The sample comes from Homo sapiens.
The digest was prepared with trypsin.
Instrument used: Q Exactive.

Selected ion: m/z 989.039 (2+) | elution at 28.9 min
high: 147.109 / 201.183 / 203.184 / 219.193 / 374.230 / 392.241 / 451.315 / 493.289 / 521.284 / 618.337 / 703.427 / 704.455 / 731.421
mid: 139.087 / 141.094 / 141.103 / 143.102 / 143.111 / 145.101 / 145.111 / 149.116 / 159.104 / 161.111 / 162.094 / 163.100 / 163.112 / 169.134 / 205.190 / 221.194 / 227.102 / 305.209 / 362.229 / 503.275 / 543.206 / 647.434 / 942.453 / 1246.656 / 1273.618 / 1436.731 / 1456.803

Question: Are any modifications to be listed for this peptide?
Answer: Affirmative: an iTRAQ 8-plex tag on the N-terminus and an iTRAQ 8-plex tag on K13.

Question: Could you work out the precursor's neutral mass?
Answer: With 1.00728 as the proton mass, (m/z − 1.00728) × 2 = 1976.063 Da.

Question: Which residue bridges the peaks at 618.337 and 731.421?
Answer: Gap of 113.084 observed, consistent with residue mass 113.084 for leucine or isoleucine (L/I).

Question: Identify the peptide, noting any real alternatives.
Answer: [iTRAQ8plex]-SEPIPESNDGPVK[iTRAQ8plex], 0.99

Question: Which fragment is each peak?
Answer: 521.284 b2+, 704.455 y4+, 451.315 y1+, 731.421 b4+, 392.241 b1+, 703.427 a4+, 618.337 b3+, 493.289 a2+, 1246.656 y9+, 503.275 b2-H2O+, 305.209 whole tag, 647.434 y3+, 227.102 internal-EP, 1273.618 b9+, 1456.803 y11+

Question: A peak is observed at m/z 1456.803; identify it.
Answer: Ion y11+ is the peak at m/z 1456.803: the last 11 residues (PIPESNDGPVK), charge 1+.

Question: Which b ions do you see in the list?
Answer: b1, b2, b3, b4 and b9.

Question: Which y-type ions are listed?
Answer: y1, y3, y4, y9 and y11.

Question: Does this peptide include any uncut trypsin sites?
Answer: No missed sites.